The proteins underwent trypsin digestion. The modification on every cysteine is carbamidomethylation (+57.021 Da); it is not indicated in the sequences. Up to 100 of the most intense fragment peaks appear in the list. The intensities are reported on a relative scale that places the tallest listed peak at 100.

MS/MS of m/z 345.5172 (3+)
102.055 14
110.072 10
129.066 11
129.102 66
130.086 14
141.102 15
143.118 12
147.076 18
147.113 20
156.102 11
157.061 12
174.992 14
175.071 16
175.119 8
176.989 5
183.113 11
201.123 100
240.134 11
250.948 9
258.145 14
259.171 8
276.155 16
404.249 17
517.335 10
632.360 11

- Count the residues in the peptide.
  9 residues in total.

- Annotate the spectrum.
  147.113 is y1; 276.155 is y2; 404.249 is y3; 517.335 is y4; 259.171 is y4^2; 632.360 is y5; 129.102 is y1-H2O; 130.086 is y1-NH3; 258.145 is y2-H2O; 201.123 is a2; 147.076 is internal SS-CO; 157.061 is internal SS-H2O; 175.071 is internal SS; 102.055 is E immonium

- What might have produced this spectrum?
  DLSSDIKEK (fairly high)

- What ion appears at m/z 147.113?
  m/z 147.113 is assigned as y1, that is, the last residue (K), charge 1+.

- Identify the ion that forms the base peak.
  Assignment for m/z 201.123: a2, i.e. the first 2 residues (DL), charge 1+, minus CO.

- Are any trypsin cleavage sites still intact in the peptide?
  1 missed, following K7.

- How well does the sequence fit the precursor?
  The theoretical value, m/z 345.5170, yields a relative error of +0.6 ppm.